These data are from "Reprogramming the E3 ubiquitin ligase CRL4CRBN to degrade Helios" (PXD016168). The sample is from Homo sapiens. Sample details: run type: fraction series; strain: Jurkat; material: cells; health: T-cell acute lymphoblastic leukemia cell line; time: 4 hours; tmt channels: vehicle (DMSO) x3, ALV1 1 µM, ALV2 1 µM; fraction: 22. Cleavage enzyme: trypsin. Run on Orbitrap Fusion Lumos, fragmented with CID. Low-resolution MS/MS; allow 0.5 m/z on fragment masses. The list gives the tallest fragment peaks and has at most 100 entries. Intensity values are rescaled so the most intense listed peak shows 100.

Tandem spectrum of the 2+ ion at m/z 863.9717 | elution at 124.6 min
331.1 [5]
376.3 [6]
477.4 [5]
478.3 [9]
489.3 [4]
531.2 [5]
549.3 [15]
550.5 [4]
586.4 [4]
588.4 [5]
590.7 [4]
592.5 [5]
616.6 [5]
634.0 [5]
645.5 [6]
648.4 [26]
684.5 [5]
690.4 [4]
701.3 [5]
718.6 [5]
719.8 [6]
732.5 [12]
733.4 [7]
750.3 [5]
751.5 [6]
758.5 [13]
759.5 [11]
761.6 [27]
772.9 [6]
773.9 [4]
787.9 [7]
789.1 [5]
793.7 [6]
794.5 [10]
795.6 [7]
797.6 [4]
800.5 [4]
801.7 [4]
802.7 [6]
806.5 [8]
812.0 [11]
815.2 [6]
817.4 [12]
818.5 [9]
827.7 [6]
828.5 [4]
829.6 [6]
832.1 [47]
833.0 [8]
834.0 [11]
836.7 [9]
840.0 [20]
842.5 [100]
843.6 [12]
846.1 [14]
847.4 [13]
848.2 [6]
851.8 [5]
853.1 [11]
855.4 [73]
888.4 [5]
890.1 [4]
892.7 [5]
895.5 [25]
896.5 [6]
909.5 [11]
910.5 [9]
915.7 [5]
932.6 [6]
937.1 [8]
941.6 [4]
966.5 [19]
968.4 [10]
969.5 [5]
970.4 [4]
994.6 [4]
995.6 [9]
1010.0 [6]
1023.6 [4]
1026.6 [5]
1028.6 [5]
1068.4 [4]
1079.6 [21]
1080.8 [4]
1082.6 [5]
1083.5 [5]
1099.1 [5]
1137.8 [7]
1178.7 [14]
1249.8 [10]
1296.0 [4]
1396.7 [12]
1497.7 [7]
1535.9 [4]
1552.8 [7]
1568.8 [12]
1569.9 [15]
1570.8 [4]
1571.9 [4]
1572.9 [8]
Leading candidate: (+229.16)-TFAVLAYSNVQER
Certainty: near certain
Chemical formula: C75[13C]4H124N19[15N]O23 | Theoretical neutral mass: 1725.9253 Da | Mass error: +2.1 ppm | Backbone bonds with an ion: 9 of 12 | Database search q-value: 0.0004 | From protein: Protein cereblon (CRBN, Q96SW2) | Position in protein: 119-131 | Residues the ladder does not order: N9-E12
Identified fragments: [(478.3, "b2"), (549.3, "b3"), (550.5, "b3 M+1"), (648.4, "b4"), (732.5, "y6"), (733.4, "y6 M+1"), (761.6, "b5"), (855.4, "precursor-H2O^2"), (895.5, "y7"), (896.5, "y7 M+1"), (966.5, "y8"), (995.6, "b7"), (1079.6, "y9"), (1082.6, "b8"), (1178.7, "y10"), (1249.8, "y11"), (1396.7, "y12"), (1535.9, "b12-NH3"), (1552.8, "b12")]